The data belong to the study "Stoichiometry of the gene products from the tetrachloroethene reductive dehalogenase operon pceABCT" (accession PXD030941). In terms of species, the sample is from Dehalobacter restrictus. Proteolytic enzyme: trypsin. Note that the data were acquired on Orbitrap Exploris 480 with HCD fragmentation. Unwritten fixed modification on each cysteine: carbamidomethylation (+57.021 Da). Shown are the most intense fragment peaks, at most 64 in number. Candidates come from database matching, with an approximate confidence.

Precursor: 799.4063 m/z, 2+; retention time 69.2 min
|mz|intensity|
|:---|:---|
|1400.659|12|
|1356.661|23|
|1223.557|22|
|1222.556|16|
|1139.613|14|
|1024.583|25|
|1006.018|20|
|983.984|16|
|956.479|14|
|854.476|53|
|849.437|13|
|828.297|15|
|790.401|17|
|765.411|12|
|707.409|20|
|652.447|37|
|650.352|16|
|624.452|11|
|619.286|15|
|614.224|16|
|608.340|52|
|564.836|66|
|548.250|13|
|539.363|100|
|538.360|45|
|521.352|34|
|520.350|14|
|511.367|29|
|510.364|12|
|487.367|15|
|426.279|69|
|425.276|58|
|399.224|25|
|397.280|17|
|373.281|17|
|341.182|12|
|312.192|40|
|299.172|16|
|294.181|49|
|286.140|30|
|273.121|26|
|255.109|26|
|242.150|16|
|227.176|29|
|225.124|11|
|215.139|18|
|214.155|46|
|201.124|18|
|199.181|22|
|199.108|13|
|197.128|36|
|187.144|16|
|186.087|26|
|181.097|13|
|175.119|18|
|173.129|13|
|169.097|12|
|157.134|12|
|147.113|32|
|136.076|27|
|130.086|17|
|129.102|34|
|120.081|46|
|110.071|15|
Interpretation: QLGCDGIFVGSGIFK [near certain]
Mods: only the fixed ones | Elemental formula: C72H112N18O21S | Theoretical neutral mass: 1596.7970 Da | Precursor mass error: +0.6 ppm | Share of listed intensity explained: 31% | Bonds covered: 9 of 14 | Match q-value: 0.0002 | From protein: Pyridoxal 5'-phosphate synthase subunit PdxS (pdxS, A0A857DED0) | Protein positions: 226-240 | Observed mass: 1596.798 Da | Specificity: one end was not made by the enzyme | Order not shown by the fragments: Q1-L2, G6-I7, G10-I13
Assignments:
- imm F, 120.081
- y_1-18, 129.102
- y_1-17, 130.086
- y_1, 147.113
- a_2, 214.155
- b_2-17, 225.124
- b_2, 242.150
- internal DGI, 286.140
- y_2, 294.181
- b_3, 299.172
- y_6, 608.340
- b_6-17, 614.224
- y_7, 707.409
- prec-18^2+, 790.401
- y_8, 854.476
- y_10, 1024.583
- y_11, 1139.613
- y_13, 1356.661